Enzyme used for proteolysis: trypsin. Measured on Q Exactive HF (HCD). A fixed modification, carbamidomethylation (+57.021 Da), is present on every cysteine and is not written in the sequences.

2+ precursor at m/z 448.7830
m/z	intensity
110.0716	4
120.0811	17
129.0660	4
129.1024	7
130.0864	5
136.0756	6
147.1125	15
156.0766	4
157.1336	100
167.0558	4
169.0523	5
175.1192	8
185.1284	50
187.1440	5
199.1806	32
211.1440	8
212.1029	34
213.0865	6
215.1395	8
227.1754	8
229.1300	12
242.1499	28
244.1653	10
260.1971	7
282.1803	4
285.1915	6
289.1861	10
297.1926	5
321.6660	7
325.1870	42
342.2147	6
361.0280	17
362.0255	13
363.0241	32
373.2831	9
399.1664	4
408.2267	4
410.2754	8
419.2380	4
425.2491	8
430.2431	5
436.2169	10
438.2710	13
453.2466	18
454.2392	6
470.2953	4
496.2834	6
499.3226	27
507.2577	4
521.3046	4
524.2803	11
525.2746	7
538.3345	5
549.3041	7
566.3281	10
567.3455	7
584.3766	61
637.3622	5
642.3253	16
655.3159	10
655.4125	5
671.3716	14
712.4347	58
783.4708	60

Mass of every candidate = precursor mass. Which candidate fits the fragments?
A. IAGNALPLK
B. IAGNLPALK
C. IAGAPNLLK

IAGAPNLLK, listed as C.

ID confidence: firm, 99%
Explained peaks: 147.11 [y1] | 260.20 [y2] | 373.28 [y3] | 244.17 [y4^2] | 584.38 [y5] | 655.41 [y6] | 712.43 [y7] | 783.47 [y8] | 185.13 [b2] | 242.15 [b3] | 524.28 [b6] | 637.36 [b7] | 129.10 [y1-H2O] | 130.09 [y1-NH3] | 470.30 [y4-NH3] | 567.35 [y5-NH3] | 507.26 [b6-NH3] | 157.13 [a2] | 129.07 [internal AG] | 199.18 [internal LL-CO] | 212.10 [internal PN] | 227.18 [internal LL] | 325.19 [internal PNL] | 438.27 [internal PNLL]